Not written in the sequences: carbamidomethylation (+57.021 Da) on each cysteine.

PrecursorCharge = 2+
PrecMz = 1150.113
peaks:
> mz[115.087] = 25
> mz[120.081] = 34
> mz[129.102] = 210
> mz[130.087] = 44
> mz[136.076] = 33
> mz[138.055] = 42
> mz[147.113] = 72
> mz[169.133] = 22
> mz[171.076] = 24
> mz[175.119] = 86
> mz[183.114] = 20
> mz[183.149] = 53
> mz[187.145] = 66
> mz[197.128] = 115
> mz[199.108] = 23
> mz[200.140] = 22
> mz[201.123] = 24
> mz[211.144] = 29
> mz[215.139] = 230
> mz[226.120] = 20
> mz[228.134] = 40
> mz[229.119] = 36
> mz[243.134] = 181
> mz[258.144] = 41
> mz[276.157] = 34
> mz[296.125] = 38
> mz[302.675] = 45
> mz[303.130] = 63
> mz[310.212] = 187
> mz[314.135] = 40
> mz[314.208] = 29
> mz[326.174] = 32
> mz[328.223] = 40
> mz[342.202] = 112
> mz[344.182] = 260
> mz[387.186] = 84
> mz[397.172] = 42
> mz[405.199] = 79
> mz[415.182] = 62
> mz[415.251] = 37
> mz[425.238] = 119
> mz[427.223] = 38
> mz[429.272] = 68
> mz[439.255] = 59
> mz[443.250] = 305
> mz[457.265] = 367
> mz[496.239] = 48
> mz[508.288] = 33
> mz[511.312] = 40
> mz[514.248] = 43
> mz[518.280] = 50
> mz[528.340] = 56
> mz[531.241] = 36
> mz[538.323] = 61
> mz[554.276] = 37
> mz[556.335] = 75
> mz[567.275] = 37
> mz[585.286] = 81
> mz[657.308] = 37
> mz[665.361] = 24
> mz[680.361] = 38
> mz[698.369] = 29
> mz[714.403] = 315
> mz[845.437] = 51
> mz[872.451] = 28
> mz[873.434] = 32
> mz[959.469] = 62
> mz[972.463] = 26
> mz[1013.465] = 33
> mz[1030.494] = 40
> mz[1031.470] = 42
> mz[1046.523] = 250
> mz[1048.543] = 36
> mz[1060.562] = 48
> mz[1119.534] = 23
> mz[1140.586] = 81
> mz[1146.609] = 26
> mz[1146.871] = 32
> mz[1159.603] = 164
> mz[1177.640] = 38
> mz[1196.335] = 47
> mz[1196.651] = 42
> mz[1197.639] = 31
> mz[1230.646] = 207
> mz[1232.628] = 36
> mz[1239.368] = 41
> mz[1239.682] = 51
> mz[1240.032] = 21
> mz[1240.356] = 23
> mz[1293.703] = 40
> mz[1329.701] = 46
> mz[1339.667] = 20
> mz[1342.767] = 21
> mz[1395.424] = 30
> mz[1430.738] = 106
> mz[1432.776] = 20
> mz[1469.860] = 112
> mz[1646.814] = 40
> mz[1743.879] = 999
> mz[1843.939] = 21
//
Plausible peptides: {"ITLEVPSETVALSNMPVIEEK": 0.99}
Modifications: none
Explained intensity: 72%
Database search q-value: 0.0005
Protein match: Aminopeptidase (LOC100827486, I1HYR8)
Position in protein: 167-187
Measured neutral mass: 2298.211 Da
Marked peaks:
- y(1)-18, 129.10
- y(1)-17, 130.09
- y(1), 147.11
- int TV-18, 183.11
- a(2), 187.15
- b(2)-18, 197.13
- int TV, 201.12
- b(2), 215.14
- int EV, 229.12
- int LE, 243.13
- y(2)-18, 258.14
- y(2), 276.16
- int PSE-18, 296.13
- b(3)-18, 310.21
- int PSE, 314.14
- int EVP, 326.17
- b(3), 328.22
- int LEV, 342.20
- int TLE, 344.18
- y(3)-18, 387.19
- y(3), 405.20
- int PSET, 415.18
- a(4), 429.27
- b(4)-18, 439.26
- int TLEV, 443.25
- b(4), 457.27
- int PSETV, 514.25
- y(4), 518.28
- a(5), 528.34
- b(5)-18, 538.32
- b(5), 556.34
- int PSETVA, 585.29
- y(12)^2, 665.36
- y(6), 714.40
- y(7), 845.44
- y(16)^2, 872.45
- y(8), 959.47
- y(9), 1046.52
- y(10), 1159.60
- y(11), 1230.65
- y(12), 1329.70
- y(13), 1430.74
- y(15), 1646.81
- y(16), 1743.88

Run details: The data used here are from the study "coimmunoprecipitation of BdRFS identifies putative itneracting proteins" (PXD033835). Taxon: Brachypodium distachyon. Co-IP eluates run briefly on 12.5% SDS-PAGE, excised as single band, reduced, alkylated, in-gel trypsin digested; nanoLC on C18 PepMap 25 cm, 30 min gradient; Q Exactive HF-X top-15 DDA with HCD. Conditions of this sample: material: leaf; health: healthy; extract: co-immunoprecipitation eluate, in-gel trypsin digest. Peptides were generated by digestion with trypsin. These are deconvoluted peaks, so an ion of higher charge, the precursor included, can appear at its 1+ m/z.